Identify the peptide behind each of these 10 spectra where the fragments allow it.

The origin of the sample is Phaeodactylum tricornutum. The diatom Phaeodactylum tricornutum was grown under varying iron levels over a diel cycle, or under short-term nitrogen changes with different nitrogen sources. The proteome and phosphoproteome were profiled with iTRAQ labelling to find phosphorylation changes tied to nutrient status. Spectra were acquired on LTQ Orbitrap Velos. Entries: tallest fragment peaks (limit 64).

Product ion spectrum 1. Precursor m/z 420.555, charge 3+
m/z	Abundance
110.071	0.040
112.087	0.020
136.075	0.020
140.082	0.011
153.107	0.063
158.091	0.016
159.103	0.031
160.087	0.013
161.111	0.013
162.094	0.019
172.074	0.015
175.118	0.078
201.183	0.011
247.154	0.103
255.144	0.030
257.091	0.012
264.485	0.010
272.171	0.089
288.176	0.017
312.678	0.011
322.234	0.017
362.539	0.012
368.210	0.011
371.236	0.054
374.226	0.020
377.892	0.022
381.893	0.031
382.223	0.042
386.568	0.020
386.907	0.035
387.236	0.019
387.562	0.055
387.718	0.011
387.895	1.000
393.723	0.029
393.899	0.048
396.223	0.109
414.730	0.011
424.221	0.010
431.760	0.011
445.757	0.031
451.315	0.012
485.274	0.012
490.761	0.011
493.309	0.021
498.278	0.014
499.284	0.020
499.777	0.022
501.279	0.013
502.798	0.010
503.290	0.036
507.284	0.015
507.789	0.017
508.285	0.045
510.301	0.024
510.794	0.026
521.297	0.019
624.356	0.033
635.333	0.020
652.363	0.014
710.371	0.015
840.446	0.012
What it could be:
#1 [+304.2054]-S[+79.9663]FNRVPR: 99%
Chemical formula: C45[13C]7H87N17[15N]O16P | Share of listed intensity explained: 58% | Measured neutral mass: 1258.643 Da
Peaks accounted for: 387.90 is parent-98^3+; 396.22 is b4-98^2+; 272.17 is y2; 175.12 is y1; 371.24 is y3; 624.36 is y5-17; 445.76 is b5-98^2+; 255.14 is y2-17; 510.30 is y4-17; 635.33 is b3-98; 112.09 is imm R-17; 521.30 is b2-98; 158.09 is y1-17; 312.68 is y5-17^2+

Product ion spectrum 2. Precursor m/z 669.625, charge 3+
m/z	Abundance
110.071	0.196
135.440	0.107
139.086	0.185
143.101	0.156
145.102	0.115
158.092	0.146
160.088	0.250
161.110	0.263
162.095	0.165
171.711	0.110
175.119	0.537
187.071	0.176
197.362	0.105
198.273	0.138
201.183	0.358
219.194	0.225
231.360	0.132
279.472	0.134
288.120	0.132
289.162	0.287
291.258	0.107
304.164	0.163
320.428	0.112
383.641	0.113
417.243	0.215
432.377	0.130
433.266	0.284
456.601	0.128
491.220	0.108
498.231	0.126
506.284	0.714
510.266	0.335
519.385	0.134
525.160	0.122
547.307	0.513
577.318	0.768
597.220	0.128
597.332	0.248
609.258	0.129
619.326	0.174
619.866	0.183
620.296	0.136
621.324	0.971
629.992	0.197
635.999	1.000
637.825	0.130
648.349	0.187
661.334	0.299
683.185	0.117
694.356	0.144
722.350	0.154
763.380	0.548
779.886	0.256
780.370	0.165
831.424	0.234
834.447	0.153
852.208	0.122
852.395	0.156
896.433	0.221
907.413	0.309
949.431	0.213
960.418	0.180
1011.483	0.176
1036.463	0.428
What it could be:
#1 [+304.2054]-SNAADADTES[+79.9663]P[+15.9949]MIER: 70%
#2 [+304.2054]-SNAADADT[+79.9663]ESPM[+15.9949]IER: 25%
Too few site-determining ions to place the modification firmly.
Measured neutral mass: 2005.853 Da
Peaks accounted for for the first candidate: 577.32 is b3; 506.28 is b2; 763.38 is b5; 175.12 is y1; 661.33 is y5; 417.24 is y3; 949.43 is b7; 648.35 is b4; 960.42 is y8-98; 304.16 is y2; 834.45 is b6; 158.09 is y1-17; 288.12 is internal ADT

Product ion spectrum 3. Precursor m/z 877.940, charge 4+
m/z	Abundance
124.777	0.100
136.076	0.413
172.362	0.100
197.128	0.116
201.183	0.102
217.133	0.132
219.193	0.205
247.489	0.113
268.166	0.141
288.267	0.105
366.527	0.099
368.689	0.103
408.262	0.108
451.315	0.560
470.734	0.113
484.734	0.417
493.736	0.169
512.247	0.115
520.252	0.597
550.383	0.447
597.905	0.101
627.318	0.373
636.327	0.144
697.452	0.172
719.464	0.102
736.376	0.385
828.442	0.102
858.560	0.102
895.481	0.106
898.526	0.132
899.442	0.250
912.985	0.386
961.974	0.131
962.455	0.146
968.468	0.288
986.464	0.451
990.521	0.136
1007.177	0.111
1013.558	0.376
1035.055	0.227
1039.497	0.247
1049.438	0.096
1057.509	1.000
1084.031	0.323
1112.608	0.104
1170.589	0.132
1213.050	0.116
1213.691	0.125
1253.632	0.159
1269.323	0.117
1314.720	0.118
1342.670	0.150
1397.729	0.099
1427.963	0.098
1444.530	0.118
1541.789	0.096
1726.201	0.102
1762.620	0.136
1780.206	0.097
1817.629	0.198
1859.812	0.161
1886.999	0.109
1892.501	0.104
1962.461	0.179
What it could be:
#1 [+304.2054]-ASSGEYSALTAPFPSTGS[+79.9663]VTTVDSNFVK[+304.2054]: 40%
#2 [+304.2054]-ASSGEYSALTAPFPS[+79.9663]TGSVTTVDSNFVK[+304.2054]: 35%
#3 [+304.2054]-ASSGEYSALTAPFPST[+79.9663]GSVTTVDSNFVK[+304.2054]: 20%
Too few site-determining ions to place the modification firmly.
Measured neutral mass: 3507.731 Da
Peaks accounted for for the first candidate: 1057.51 is b8; 451.32 is y1; 986.46 is b7; 550.38 is y2; 136.08 is imm Y; 912.99 is y15-98^2+; 736.38 is b5; 1013.56 is y6; 1084.03 is y17^2+; 968.47 is b7-18; 899.44 is b6; 1039.50 is b8-18; 1035.06 is y17-98^2+; 697.45 is y3; 1253.63 is b10-18; 1342.67 is b11; 898.53 is y5; 1170.59 is b9; 961.97 is y15^2+; 1314.72 is y9; 1112.61 is y7

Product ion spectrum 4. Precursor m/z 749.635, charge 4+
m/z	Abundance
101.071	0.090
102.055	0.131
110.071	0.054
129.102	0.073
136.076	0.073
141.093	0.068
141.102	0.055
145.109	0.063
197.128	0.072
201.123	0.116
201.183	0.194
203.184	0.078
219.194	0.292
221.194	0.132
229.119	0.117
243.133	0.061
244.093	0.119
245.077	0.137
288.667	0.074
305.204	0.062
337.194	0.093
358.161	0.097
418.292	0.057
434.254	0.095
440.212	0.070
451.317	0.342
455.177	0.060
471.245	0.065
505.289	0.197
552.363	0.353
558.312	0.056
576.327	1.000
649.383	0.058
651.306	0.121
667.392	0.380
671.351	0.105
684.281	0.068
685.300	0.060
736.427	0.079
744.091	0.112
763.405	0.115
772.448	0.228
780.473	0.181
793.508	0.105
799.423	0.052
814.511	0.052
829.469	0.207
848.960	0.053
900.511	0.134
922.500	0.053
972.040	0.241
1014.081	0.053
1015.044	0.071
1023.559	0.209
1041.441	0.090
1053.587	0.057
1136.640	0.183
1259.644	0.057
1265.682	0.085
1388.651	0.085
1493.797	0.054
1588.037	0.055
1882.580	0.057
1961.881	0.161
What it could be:
#1 [+304.2054]-EAAPVGADEDEIDLEIDQLDTK[+304.2054] isolated at M+1: 99%
Chemical formula: C114[13C]14H208N30[15N]2O49 | Share of listed intensity explained: 60% | Measured neutral mass: 2994.511 Da (M+1 peak)
Peaks accounted for: 576.33 is b3; 667.39 is y3; 552.36 is y2; 451.32 is y1; 772.45 is b5; 1023.56 is y6; 829.47 is b6; 505.29 is b2; 1136.64 is y7; 780.47 is y4; 245.08 is internal DE; 900.51 is b7; 102.06 is imm E; 244.09 is internal DQ; 229.12 is internal ID; 201.12 is internal ID-28; 358.16 is internal DEI; 434.25 is b1; 101.07 is imm Q; 1265.68 is y8; 1388.65 is b11; 197.13 is internal PV; 440.21 is internal PVGAD; 471.25 is internal EIDL; 243.13 is internal EI; 649.38 is y3-18; 558.31 is b3-18; 1493.80 is y10

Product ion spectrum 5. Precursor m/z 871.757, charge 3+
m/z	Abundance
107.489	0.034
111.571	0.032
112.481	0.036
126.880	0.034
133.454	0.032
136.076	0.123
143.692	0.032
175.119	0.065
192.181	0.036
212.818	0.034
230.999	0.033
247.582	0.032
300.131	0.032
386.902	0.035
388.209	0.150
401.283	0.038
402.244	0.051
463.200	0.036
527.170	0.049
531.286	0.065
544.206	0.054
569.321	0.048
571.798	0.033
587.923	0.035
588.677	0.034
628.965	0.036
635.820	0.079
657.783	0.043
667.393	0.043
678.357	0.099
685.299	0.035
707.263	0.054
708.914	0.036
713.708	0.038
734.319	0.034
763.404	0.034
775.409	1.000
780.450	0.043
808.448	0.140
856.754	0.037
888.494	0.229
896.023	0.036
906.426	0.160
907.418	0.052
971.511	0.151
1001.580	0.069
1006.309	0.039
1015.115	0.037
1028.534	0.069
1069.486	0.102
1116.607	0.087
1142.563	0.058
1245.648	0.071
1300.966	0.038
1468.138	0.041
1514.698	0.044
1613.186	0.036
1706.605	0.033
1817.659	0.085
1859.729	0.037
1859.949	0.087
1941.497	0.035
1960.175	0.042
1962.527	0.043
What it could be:
#1 [+304.2054]-TYS[+79.9663]GLYGNQEDLLPFELNR: 95%
Chemical formula: C107[13C]7H174N28[15N]O39P | Share of listed intensity explained: 62% | Measured neutral mass: 2612.249 Da
Peaks accounted for: 775.41 is y6; 888.49 is y7; 906.43 is b5; 971.51 is b6-98; 388.21 is y6^2+; 808.45 is b5-98; 136.08 is imm Y; 1069.49 is b6; 678.36 is y5; 1116.61 is y9; 1245.65 is y10; 1028.53 is b7-98; 1001.58 is y8; 531.29 is y4; 175.12 is y1; 907.42 is b5 isotope; 402.24 is y3; 569.32 is b2; 1514.70 is b11-98; 463.20 is internal YGNQ; 300.13 is internal GNQ

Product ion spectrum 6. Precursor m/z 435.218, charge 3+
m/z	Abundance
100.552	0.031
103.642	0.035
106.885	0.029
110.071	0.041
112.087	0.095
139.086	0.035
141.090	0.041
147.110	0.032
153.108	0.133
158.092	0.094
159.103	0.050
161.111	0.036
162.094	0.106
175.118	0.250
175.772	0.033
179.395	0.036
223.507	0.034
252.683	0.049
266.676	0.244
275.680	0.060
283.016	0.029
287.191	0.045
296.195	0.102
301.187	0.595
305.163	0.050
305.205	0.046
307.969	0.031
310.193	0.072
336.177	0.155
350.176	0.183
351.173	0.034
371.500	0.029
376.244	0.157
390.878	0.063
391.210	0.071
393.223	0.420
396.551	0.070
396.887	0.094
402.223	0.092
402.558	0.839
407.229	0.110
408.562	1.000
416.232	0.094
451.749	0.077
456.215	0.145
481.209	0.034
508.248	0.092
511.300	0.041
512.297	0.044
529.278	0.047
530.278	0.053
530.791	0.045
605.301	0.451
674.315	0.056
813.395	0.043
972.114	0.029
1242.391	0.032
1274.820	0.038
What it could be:
#1 [+304.2054]-ARS[+79.9663]PDAFR: 99%
Chemical formula: C46[13C]7H87N17[15N]O18P | Share of listed intensity explained: 54% | Measured neutral mass: 1302.632 Da
Peaks accounted for: 402.56 is parent-98^3+; 301.19 is b3-98^2+; 605.30 is y5; 393.22 is y3; 175.12 is y1; 266.68 is b2^2+; 350.18 is b3^2+; 376.24 is b1; 456.22 is b5^2+; 407.23 is b5-98^2+; 112.09 is imm R-17; 158.09 is y1-17; 508.25 is y4; 674.32 is y6-98; 305.16 is y2-17; 305.21 is whole tag

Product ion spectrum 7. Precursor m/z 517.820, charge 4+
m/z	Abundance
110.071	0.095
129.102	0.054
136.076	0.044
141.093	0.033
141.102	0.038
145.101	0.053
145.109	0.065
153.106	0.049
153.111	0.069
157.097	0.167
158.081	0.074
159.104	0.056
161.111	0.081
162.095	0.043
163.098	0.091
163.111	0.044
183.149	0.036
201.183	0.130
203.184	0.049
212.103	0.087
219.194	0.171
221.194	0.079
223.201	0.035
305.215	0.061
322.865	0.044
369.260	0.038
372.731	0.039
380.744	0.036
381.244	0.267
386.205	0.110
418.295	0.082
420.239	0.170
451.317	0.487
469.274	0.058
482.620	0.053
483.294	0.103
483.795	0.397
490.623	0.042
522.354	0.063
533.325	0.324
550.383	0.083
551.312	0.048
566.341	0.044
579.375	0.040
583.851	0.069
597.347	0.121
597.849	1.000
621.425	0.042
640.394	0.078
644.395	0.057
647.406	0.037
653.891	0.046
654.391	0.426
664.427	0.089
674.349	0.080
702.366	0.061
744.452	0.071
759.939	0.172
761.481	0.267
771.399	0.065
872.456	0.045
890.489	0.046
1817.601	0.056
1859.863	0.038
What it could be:
#1 [+304.2054]-DNK[+304.2054]VEIPNVK[+304.2054]: 99%
Chemical formula: C71[13C]21H158N23[15N]3O26 | Share of listed intensity explained: 56% | Measured neutral mass: 2067.251 Da
Peaks accounted for: 597.85 is b5^2+; 451.32 is y1; 654.39 is b6^2+; 483.80 is b3^2+; 533.33 is b4^2+; 761.48 is y4; 381.24 is y4^2+; 759.94 is b8^2+; 420.24 is b1; 664.43 is y3; 212.10 is internal PN; 550.38 is y2; 744.45 is y4-17; 305.22 is whole tag; 372.73 is y4-17^2+; 647.41 is y3-17

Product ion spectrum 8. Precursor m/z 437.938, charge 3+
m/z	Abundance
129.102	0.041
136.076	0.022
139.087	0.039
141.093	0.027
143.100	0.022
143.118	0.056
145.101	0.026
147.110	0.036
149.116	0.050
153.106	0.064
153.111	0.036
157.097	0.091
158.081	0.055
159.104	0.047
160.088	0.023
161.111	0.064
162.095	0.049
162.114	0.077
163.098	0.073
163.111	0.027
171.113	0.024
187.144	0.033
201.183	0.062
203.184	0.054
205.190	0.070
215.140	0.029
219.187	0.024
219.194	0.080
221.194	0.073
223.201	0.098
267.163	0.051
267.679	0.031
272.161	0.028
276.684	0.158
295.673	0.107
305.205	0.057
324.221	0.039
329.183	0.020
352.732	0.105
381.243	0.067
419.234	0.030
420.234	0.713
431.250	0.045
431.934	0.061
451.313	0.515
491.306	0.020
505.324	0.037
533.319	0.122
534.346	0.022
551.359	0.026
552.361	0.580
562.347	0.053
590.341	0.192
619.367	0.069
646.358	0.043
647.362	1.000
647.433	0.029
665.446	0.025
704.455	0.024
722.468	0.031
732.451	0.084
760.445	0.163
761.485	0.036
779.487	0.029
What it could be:
#1 [+304.2054]-DIGGLTK[+304.2054]: 99%
Chemical formula: C44[13C]14H102N14[15N]2O17 | Share of listed intensity explained: 72% | Measured neutral mass: 1310.792 Da
Peaks accounted for: 647.36 is b4; 420.23 is b1; 552.36 is y2; 451.31 is y1; 590.34 is b3; 760.45 is b5; 276.68 is y2^2+; 533.32 is b2; 352.73 is y4-18^2+; 732.45 is a5; 619.37 is a4; 381.24 is y5-18^2+; 431.93 is parent-18^3+; 305.21 is whole tag; 143.12 is internal IG-28; 562.35 is a3; 324.22 is y3-18^2+; 505.32 is a2; 187.14 is internal LT-28; 267.68 is y2-18^2+; 722.47 is y4; 779.49 is y5; 647.43 is y3-18; 215.14 is internal LT; 272.16 is internal GLT; 665.45 is y3; 704.46 is y4-18; 171.11 is internal IG; 534.35 is y2-18; 329.18 is internal GGLT

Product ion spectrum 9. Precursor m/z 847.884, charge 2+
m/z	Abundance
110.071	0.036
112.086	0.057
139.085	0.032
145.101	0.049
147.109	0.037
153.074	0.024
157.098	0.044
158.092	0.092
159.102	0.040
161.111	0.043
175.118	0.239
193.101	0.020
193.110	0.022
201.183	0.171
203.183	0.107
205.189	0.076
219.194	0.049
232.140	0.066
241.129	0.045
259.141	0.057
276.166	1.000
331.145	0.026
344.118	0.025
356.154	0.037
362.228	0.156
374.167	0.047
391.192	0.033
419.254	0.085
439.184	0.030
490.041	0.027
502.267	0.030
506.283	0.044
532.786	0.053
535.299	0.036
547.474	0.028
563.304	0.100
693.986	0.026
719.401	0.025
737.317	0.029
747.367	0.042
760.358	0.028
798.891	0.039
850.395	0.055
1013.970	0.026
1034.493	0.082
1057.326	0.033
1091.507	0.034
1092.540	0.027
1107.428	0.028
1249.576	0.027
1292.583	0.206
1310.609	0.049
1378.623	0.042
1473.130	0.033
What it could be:
#1 [+304.2054]-GGSGPSLS[+79.9663]YNDTR: 98%
Chemical formula: C60[13C]7H108N20[15N]O28P | Share of listed intensity explained: 56% | Measured neutral mass: 1693.753 Da
Peaks accounted for: 276.17 is y2; 175.12 is y1; 362.23 is b1; 563.30 is b4; 158.09 is y1-17; 419.25 is b2; 1034.49 is y9-98; 112.09 is imm R-17; 259.14 is y2-17; 850.40 is y7-98; 374.17 is y3-17; 506.28 is b3; 798.89 is parent-98^2+; 1091.51 is y10-98; 391.19 is y3; 737.32 is y6-98; 1092.54 is b9-98

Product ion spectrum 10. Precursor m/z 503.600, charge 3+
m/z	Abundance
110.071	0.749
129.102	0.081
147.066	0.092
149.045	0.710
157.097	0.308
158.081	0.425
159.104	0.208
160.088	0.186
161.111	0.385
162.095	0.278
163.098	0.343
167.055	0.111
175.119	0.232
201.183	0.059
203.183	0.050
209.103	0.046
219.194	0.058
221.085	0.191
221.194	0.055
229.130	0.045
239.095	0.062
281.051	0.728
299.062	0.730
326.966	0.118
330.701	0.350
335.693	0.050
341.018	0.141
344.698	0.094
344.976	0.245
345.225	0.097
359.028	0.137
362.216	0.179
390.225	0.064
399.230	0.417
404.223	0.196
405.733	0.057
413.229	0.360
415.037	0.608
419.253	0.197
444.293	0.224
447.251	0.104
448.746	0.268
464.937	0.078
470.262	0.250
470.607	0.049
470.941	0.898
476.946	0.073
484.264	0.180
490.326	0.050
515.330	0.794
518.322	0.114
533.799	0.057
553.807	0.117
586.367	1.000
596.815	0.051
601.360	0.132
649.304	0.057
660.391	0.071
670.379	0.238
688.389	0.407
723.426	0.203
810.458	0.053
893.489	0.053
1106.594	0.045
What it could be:
#1 [+304.2054]-GGVT[+79.9663]SHAAVVAR: 95%
Chemical formula: C54[13C]7H106N20[15N]O21P | Share of listed intensity explained: 46% | Measured neutral mass: 1507.778 Da
Peaks accounted for: 586.37 is y6; 470.94 is parent-98^3+; 515.33 is y5; 110.07 is imm H; 688.39 is b5-98; 413.23 is b6-98^2+; 157.10 is internal GV; 448.75 is b7-98^2+; 175.12 is y1; 444.29 is y4; 723.43 is y7; 419.25 is b2; 484.26 is b8-98^2+; 362.22 is y7^2+; 601.36 is b4-98; 518.32 is b3; 447.25 is y9-98^2+; 345.23 is y3; 129.10 is internal GV-28; 533.80 is b9-98^2+; 405.73 is y8^2+; 810.46 is y8; 893.49 is y9-98; 490.33 is a3; 209.10 is internal HA; 229.13 is y2-17